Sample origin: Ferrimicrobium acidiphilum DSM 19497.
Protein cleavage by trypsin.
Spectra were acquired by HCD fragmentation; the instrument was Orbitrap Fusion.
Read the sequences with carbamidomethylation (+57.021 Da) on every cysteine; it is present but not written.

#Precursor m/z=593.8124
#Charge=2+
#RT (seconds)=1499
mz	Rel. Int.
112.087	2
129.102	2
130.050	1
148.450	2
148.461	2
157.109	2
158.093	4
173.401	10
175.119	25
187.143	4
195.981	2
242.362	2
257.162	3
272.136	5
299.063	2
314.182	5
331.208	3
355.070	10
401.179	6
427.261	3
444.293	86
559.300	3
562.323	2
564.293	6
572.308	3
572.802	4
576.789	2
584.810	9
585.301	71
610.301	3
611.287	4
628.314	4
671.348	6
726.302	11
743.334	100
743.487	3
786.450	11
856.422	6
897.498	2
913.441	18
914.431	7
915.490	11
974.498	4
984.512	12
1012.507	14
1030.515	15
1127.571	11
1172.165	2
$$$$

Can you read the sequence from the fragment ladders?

Precursor record: m/z 593.8124 | charge 2+ | neutral mass 1185.610 Da.

Reading from the C-terminal end, the y series starts at water plus a proton (19.018):
y1 175.119: +156.101 = R
y(n) 331.208: +156.089 = perhaps R, or G + V (order unknown)
y(n) 444.293: +113.085 = L/I
y(n) 786.450: +342.157 = a stretch that the mass alone does not identify
y(n) 915.490: +129.040 = E
y(n) 1030.515: +115.025 = D
Beyond the last y ion, up to the whole peptide (MH+): 156.10 = R

b series, reading in from the N-terminus, initial value a proton (1.007):
b2 272.136: +271.129 = perhaps D + R (order unknown)
b3 401.179: +129.043 = E
b(n) 743.334: +342.155 = a stretch that the mass alone does not identify
b(n) 856.422: +113.088 = L/I
b(n) 913.441: +57.019 = G
b(n) 1012.507: +99.066 = V
Taking water and the last b ion from MH+ leaves 156.10 = R

These singly charged ions give only part of the sequence: RDE<342.155>LGVR. L stands for leucine or isoleucine, which have the same mass.

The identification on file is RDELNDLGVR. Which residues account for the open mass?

Gap 342.155 -> LND (342.154)
Calculated mass 1185.610 Da; observed 1185.610 Da.

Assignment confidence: almost certain, 99%
Ion assignments:
y1 +R	175.119
y3 +GV	331.208
y4 +L	444.293
y7 +LND	786.450
y8 +E	915.490
y9 +D	1030.515
b2 +RD	272.136
b3 +E	401.179
b6 +LND	743.334
b7 +L	856.422
b8 +G	913.441
b9 +V	1012.507
y1-H2O	157.109
y1-NH3	158.093
y2-NH3	257.162
y3-NH3	314.182
b5-H2O	610.301
b6-NH3	726.302
a9	984.512
parent-H2O 2+	584.810
parent-NH3 2+	585.301
imm. R-NH3	112.087